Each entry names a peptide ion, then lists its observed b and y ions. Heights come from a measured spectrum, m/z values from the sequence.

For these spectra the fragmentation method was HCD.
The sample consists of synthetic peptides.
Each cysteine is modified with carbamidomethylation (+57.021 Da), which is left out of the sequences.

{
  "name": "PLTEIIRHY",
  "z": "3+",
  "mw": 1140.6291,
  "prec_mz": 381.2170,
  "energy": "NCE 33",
  "ms2": [[931.500, 510, "y7+"], [830.452, 700, "y6+"], [823.504, 70, "b7+"], [701.409, 1000, "y5+"], [588.325, 950, "y4+"], [522.795, 80, "y8++"], [475.241, 480, "y3+"], [466.253, 300, "y7++"], [441.234, 160, "b4+"], [415.730, 80, "y6++"], [412.255, 40, "b7++"], [351.208, 130, "y5++"], [319.140, 350, "y2+"], [312.192, 90, "b3+"], [294.666, 50, "y4++"], [211.144, 230, "b2+"], [182.081, 290, "y1+"]]
}

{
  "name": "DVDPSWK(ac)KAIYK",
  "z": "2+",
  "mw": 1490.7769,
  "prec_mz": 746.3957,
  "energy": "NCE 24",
  "ms2": [[1345.679, 20, "b11+"], [1277.689, 30, "y10+"], [1182.615, 70, "b10+"], [1162.662, 80, "y9+"], [1069.531, 30, "b9+"], [1065.609, 10, "y8+"], [792.498, 30, "y6+"], [688.882, 80, "y11++"], [639.348, 200, "y10++"], [622.392, 30, "y5+"], [581.835, 1000, "y9++"], [533.308, 20, "y8++"], [423.260, 10, "y3+"], [330.130, 40, "b3+"], [310.176, 70, "y2+"], [215.103, 40, "b2+"], [147.113, 30, "y1+"]]
}

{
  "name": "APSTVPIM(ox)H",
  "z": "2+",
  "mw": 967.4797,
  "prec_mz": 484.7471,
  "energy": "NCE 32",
  "ms2": [[897.450, 10, "y8+"], [800.397, 210, "y7+"], [713.365, 80, "y6+"], [666.382, 10, "b7+"], [612.317, 120, "y5+"], [513.249, 1000, "y4+"], [456.245, 30, "b5+"], [416.196, 50, "y3+"], [357.177, 40, "b4+"], [306.662, 10, "y5++"], [303.112, 280, "y2+"], [257.128, 40, "y4++"], [256.129, 50, "b3+"], [169.097, 180, "b2+"], [156.077, 210, "y1+"]]
}

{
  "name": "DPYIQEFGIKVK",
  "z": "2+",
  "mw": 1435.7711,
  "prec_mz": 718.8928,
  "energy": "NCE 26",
  "ms2": [[1290.673, 30, "b11+"], [1224.699, 70, "y10+"], [1063.510, 50, "b9+"], [1061.635, 210, "y9+"], [950.425, 40, "b8+"], [948.551, 420, "y8+"], [893.404, 30, "b7+"], [820.493, 150, "y7+"], [746.336, 70, "b6+"], [691.450, 120, "y6+"], [661.379, 1000, "y11++"], [645.840, 30, "b11++"], [617.293, 60, "b5+"], [612.853, 200, "y10++"], [544.382, 70, "y5+"], [531.321, 40, "y9++"], [489.234, 170, "b4+"], [487.360, 20, "y4+"], [474.779, 20, "y8++"], [376.150, 550, "b3+"], [374.276, 130, "y3+"], [246.181, 80, "y2+"], [213.087, 120, "b2+"], [147.113, 80, "y1+"]]
}

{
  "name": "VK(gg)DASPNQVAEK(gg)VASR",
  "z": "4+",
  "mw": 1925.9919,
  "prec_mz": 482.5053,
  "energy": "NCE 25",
  "ms2": [[1101.601, 20, "y9+"], [973.543, 70, "y8+"], [954.464, 80, "b8+"], [874.474, 250, "y7+"], [826.405, 100, "b7+"], [803.437, 130, "y6+"], [748.379, 30, "b12++"], [712.362, 20, "b6+"], [700.368, 90, "y12++"], [674.394, 150, "y5+"], [656.852, 760, "y11++"], [627.310, 40, "b11++"], [615.310, 1000, "b5+"], [609.982, 40, "y15+++"], [608.326, 160, "y10++"], [551.304, 190, "y9++"], [529.269, 50, "y14+++"], [528.278, 210, "b4+"], [527.270, 90, "b9++"], [499.255, 30, "b12+++"], [487.275, 370, "y8++"], [477.736, 250, "b8++"], [467.248, 30, "y12+++"], [457.241, 30, "b3+"], [438.237, 770, "y11+++"], [437.741, 590, "y7++"], [432.257, 500, "y4+"], [413.706, 110, "b7++"], [402.222, 100, "y6++"], [356.685, 60, "b6++"], [342.214, 110, "b2+"], [337.701, 160, "y5++"], [333.188, 750, "y3+"], [308.158, 100, "b5++"], [264.642, 20, "b4++"], [262.151, 190, "y2+"], [229.124, 20, "b3++"], [216.632, 20, "y4++"], [175.119, 70, "y1+"]]
}

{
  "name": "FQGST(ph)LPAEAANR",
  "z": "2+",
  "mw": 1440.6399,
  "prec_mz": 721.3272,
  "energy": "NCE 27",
  "ms2": [[1166.520, 220, "y11+"], [1109.499, 20, "y10+"], [1022.467, 20, "y9+"], [841.453, 130, "y8+"], [728.369, 1000, "y7+"], [714.286, 30, "b6+"], [647.793, 20, "y12++"], [631.316, 30, "y6+"], [560.279, 40, "y5+"], [431.236, 90, "y4+"], [420.188, 30, "b4+"], [364.688, 30, "y7++"], [360.199, 40, "y3+"], [333.156, 130, "b3+"], [289.162, 20, "y2+"], [276.134, 320, "b2+"], [175.119, 30, "y1+"]]
}

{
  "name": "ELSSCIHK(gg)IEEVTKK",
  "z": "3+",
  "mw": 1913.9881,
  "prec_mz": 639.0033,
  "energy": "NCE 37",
  "ms2": [[1225.690, 230, "y9+"], [1088.631, 250, "y8+"], [846.493, 510, "y7+"], [836.938, 310, "y13++"], [827.372, 330, "b7+"], [793.422, 250, "y12++"], [749.906, 210, "y11++"], [733.409, 500, "y6+"], [669.891, 220, "y10++"], [613.349, 560, "y9++"], [604.366, 240, "y5+"], [475.324, 270, "y4+"], [376.255, 540, "y3+"], [275.208, 340, "y2+"], [243.134, 470, "b2+"], [147.113, 1000, "y1+"]]
}

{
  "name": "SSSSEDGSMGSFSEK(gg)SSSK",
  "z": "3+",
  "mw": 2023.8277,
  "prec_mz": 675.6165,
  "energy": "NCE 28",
  "ms2": [[1432.637, 40, "y13+"], [1375.616, 50, "y12+"], [1288.584, 200, "y11+"], [1157.543, 670, "y10+"], [1100.522, 230, "y9+"], [1013.490, 350, "y8+"], [969.405, 90, "y18++"], [925.889, 1000, "y17++"], [882.373, 590, "y16++"], [866.421, 760, "y7+"], [838.857, 400, "y15++"], [779.389, 230, "y6+"], [774.336, 710, "y14++"], [716.822, 400, "y13++"], [688.312, 60, "y12++"], [650.347, 290, "y5+"], [644.796, 170, "y11++"], [579.275, 190, "y10++"], [550.765, 50, "y9++"], [507.249, 130, "y8++"], [478.178, 40, "b5+"], [433.714, 130, "y7++"], [408.209, 320, "y4+"], [321.177, 170, "y3+"], [234.145, 110, "y2+"], [175.071, 630, "b2+"], [147.113, 110, "y1+"]]
}